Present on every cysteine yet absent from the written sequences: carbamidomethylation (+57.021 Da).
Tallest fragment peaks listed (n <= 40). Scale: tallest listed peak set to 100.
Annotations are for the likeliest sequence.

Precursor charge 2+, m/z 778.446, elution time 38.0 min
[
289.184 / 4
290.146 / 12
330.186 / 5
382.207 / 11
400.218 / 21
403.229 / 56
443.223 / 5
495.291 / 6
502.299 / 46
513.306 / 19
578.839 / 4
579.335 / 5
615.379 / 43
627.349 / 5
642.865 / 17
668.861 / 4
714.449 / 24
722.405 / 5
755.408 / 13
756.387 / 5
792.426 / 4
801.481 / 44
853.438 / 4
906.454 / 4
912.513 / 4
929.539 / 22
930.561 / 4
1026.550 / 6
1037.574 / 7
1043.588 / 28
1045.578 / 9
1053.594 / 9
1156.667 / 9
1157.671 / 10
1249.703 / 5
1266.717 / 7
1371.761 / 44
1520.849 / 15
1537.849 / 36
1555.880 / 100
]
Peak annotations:
ion	m/z
y2	290.146
y3	403.229
y4	502.299
y5	615.379
y6	714.449
y7	801.481
y8	929.539
y9	1043.588
y10	1156.667
y10(2+)	578.839
y11(2+)	642.865
y12	1371.761
b4	400.218
b5	513.306
b6	627.349
b7	755.408
b12	1266.717
y8-NH3	912.513
y9-NH3	1026.550
b4-H2O	382.207
b5-H2O	495.291
b10-NH3	1037.574
b12-NH3	1249.703
precursor	1555.880
internal-SQLN	443.223
y10+i	1157.671
Candidates:
* IASQLNQSVLVIDR 99%
Mods: none
Elemental formula: C67H118N20O22
Share of listed intensity explained: 83%
Bond coverage: 11 of 13
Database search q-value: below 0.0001
Source protein: UDP-galactopyranose mutase (CCNA_00465, A0A0H3C4Q9)
Location: 25-38
Measured neutral mass: 1554.877 Da
Order taken from the database: I1-A2, D13-R14

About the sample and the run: The material is from Caulobacter vibrioides NA1000. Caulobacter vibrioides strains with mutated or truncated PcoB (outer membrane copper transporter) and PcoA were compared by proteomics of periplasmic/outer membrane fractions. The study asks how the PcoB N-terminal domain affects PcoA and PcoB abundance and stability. The peptides come from proteins digested with trypsin. Instrument of acquisition: timsTOF Pro.